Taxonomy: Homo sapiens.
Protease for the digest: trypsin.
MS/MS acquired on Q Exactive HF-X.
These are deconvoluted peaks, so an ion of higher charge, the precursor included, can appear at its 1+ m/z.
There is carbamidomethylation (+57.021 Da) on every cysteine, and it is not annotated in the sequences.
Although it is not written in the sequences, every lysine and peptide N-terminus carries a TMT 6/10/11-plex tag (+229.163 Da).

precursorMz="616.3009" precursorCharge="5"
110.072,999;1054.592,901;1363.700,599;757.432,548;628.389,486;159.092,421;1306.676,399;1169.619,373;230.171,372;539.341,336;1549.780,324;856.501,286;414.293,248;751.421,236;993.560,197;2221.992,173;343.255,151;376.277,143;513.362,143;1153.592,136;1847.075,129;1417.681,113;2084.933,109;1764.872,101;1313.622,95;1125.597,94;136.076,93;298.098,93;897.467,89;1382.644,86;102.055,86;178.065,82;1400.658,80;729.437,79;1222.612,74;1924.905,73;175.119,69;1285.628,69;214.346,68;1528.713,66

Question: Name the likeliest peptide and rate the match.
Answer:
1. IAVDEVHCCSQWGHDFRPDYK | confident

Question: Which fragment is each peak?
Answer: immonium E 102.055 | immonium H 110.072 | immonium Y 136.076 | immonium W 159.092 | whole tag 230.171 | internal-HC 298.098 | b1 343.255 | y1 376.277 | b2 414.293 | b3 513.362 | y2 539.341 | b4 628.389 | a5 729.437 | y4 751.421 | b5 757.432 | b6 856.501 | b7 993.560 | y6 1054.592 | a8 1125.597 | b8 1153.592 | y7 1169.619 | a9 1285.628 | y8 1306.676 | b9 1313.622 | y9 1363.700 | b10-H2O 1382.644 | b10 1400.658 | b11 1528.713 | y10 1549.780 | y12 1764.872 | y13 1924.905 | y14 2084.933 | y15 2221.992

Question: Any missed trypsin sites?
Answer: Count: 0.

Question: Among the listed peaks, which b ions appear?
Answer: b1, b2, b3, b4, b5, b6, b7, b8, b9, b10 and b11.

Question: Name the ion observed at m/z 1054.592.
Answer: At m/z 1054.592 the ion is y6, which denotes the last 6 residues (FRPDYK), charge 1+.

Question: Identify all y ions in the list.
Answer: y1, y2, y4, y6, y7, y8, y9, y10, y12, y13, y14 and y15.